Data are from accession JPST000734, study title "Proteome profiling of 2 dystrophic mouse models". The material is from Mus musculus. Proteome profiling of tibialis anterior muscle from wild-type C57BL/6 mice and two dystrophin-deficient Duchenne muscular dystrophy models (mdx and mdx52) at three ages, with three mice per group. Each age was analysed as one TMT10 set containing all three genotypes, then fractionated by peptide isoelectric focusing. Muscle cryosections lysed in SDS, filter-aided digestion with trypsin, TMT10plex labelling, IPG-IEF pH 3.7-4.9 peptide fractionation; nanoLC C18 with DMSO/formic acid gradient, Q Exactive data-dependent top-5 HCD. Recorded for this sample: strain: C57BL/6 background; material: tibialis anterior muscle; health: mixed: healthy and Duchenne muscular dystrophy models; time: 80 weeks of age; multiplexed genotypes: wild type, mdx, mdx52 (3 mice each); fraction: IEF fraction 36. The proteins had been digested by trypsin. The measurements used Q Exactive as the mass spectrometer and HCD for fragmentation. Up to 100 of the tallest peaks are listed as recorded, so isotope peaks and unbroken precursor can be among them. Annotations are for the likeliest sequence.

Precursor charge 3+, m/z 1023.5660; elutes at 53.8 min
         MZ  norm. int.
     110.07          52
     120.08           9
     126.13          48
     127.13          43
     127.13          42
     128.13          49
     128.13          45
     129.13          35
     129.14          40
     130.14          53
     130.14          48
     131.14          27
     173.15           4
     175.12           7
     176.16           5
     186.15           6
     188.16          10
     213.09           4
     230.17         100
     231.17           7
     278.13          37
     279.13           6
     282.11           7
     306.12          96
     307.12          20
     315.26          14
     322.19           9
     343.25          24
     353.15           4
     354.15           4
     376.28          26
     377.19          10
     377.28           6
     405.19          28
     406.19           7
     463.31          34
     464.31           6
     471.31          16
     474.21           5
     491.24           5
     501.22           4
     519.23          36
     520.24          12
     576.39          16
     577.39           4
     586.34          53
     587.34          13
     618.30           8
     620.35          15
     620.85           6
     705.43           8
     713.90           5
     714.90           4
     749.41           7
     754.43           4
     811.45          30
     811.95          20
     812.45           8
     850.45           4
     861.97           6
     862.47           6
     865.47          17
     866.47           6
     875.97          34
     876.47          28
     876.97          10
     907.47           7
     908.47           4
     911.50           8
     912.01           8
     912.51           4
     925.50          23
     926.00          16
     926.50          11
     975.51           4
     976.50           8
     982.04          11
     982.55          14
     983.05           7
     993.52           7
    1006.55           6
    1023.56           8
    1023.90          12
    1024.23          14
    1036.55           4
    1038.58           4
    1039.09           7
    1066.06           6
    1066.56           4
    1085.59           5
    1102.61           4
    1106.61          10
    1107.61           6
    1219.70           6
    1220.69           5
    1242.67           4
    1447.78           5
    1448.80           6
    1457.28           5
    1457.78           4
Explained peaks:
ion	m/z
intact tag	230.17
reporter	130.14
b3	586.34
reporter	128.13
reporter	130.14
reporter	126.13
reporter	128.13
reporter	127.13
reporter	127.13
reporter	129.14
reporter	129.13
y2	463.31
b11 2+	875.97
b10 2+	811.45
b11 2+ isotope	876.47
reporter	131.14
y1	376.28
b1	343.25
b12 2+	925.50
b10 2+ isotope	811.95
y5	865.47
y3	576.39
b2	471.31
b12 2+ isotope	926.00
b13 2+ isotope	982.55
a1	315.26
precursor 3+ 2nd isotope	1024.23
b3 isotope	587.34
precursor 3+ isotope	1023.90
b12 2+ 2nd isotope	926.50
b13 2+	982.04
b11 2+ 2nd isotope	876.97
y7	1106.61
precursor 3+	1023.56
b10 2+ 2nd isotope	812.45
y6-NH3	976.50
y4	705.43
y6	993.52
b13 2+ 2nd isotope	983.05
intact tag isotope	231.17
b14 2+ isotope	1039.09
b6	907.47
b4	749.41
y5 isotope	866.47
b7	1006.55
y7 isotope	1107.61
y8	1219.70
y2 isotope	464.31
y1 isotope	377.28
b5	850.45
y3 isotope	577.39
b14 2+	1038.58
b6 isotope	908.47
y6-H2O	975.51
b15 2+	1102.61
Assignment: (+229.16)-LQDYTGVE(+14.02)K(+229.16)DEVILQC(+57.02)EISK(+229.16)
Confidence: 90%
Precursor mass error: +1.4 ppm; Bond coverage: 17 of 19; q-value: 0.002; Protein: Titin (Ttn, A2ASS6); Residues: 13813-13832; Taxon: Mus musculus; Order taken from the database: E8-D10